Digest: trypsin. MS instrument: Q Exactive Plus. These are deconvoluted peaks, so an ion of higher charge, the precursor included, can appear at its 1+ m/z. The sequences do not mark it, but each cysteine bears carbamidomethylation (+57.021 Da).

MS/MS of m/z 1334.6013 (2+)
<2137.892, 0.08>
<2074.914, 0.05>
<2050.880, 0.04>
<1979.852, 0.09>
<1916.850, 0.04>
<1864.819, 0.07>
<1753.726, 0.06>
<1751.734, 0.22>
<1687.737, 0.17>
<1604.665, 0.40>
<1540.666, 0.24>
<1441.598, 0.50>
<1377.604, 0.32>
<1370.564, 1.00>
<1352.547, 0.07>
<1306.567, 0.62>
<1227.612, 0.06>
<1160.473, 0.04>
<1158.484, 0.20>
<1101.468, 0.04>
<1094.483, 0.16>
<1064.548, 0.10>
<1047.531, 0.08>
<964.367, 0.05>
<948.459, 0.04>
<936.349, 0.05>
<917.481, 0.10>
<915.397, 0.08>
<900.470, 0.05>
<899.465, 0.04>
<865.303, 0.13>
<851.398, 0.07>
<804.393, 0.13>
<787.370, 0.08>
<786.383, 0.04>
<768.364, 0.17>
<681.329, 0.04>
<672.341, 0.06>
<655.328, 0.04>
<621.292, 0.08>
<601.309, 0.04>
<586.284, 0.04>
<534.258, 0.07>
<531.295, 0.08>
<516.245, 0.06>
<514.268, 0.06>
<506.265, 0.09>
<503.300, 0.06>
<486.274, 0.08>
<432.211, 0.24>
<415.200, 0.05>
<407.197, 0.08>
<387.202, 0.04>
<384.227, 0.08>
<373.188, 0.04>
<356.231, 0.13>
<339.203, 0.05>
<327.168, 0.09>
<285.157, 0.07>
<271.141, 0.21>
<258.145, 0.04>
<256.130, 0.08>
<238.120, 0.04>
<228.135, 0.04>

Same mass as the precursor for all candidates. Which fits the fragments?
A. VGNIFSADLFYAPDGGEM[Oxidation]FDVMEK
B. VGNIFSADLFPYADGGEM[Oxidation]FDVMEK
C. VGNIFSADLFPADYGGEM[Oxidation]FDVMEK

Option A. Compare the matched b and y ions: 22 for A, 19 for B and 19 for C.

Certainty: almost certain
Assignments:
407.197  y3
506.265  y4
621.292  y5
768.364  y6
915.397  y7
1101.468  y9
1158.484  y10
1370.564  y12
1441.598  y13
1604.665  y14
1751.734  y15
1864.819  y16
1979.852  y17
2050.880  y18
2137.892  y19
271.141  b3
384.227  b4
531.295  b5
804.393  b8
917.481  b9
1064.548  b10
1227.612  b11
258.145  y2-H2O
851.398  y7-CH4SO
1094.483  y10-CH4SO
1306.567  y12-CH4SO
1352.547  y12-H2O
1377.604  y13-CH4SO
1540.666  y14-CH4SO
1687.737  y15-CH4SO
514.268  b5-NH3
672.341  b7-NH3
786.383  b8-H2O
787.370  b8-NH3
899.465  b9-H2O
1047.531  b10-NH3
356.231  a4
503.300  a5
228.135  internal NI
285.157  internal GNI